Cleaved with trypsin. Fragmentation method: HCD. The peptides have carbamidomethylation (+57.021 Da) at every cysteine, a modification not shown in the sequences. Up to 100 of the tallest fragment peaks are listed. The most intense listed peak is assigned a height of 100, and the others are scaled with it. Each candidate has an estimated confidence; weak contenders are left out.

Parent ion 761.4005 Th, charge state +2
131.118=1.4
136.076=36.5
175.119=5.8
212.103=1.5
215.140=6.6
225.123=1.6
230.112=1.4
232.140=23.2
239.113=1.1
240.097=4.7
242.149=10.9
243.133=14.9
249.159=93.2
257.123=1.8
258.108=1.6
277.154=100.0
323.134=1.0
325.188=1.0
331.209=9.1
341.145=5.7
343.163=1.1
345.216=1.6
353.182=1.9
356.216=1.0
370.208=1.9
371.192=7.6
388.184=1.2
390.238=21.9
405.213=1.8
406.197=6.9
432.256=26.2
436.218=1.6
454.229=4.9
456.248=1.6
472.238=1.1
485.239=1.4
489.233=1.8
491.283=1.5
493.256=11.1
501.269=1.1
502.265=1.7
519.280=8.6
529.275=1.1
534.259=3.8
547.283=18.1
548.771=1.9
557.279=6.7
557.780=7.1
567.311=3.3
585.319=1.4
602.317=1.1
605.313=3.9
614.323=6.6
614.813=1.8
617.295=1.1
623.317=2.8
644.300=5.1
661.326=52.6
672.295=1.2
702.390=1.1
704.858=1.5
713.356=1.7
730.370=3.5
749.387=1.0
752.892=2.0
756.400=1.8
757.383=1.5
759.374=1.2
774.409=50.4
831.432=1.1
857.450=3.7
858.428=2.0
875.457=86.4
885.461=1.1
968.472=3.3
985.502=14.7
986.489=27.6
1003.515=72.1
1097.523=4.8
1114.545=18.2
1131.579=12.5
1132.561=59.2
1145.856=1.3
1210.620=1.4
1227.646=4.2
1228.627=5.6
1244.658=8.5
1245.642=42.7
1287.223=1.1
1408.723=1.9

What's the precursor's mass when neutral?
From (m/z − 1.00728) × 2 we get 1520.786 Da.

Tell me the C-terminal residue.
Arginine (R).

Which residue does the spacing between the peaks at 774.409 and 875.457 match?
gap=101.048; residue=threonine (T); residue mass=101.048

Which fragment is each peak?
175.119 is y1; 232.140 is y2; 331.209 is y3; 432.256 is y4; 547.283 is y5; 661.326 is y6; 774.409 is y7; 875.457 is y8; 1003.515 is y9; 502.265 is y9++; 1132.561 is y10; 1245.642 is y11; 704.858 is y12++; 277.154 is b2; 390.238 is b3; 519.280 is b4; 529.275 is y5-H2O; 644.300 is y6-NH3; 756.400 is y7-H2O; 757.383 is y7-NH3; 857.450 is y8-H2O; 858.428 is y8-NH3; 985.502 is y9-H2O; 986.489 is y9-NH3; 493.256 is y9-H2O++; 1114.545 is y10-H2O; 557.780 is y10-H2O++; 614.323 is y11-H2O++; 614.813 is y11-NH3++; 501.269 is b4-H2O; 730.370 is b6-H2O; 249.159 is a2; 491.283 is a4; 752.892 is p-NH3++; 212.103 is int QT-H2O; 215.140 is int TL; 230.112 is int QT; 243.133 is int LQ(deam); 258.108 is int Q(deam)Q; 343.163 is int LND; 371.192 is int LQ(deam)Q; 406.197 is int YLQ(deam); 472.238 is int LQ(deam)QT; 534.259 is int YLQ(deam)Q; 136.076 is imm. Y

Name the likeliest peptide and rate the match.
LYLQ(deam)QTLNDTVGR
Certainty: 0.99

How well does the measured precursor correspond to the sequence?
The mass error is +2.0 ppm, as the calculated m/z is 761.3990.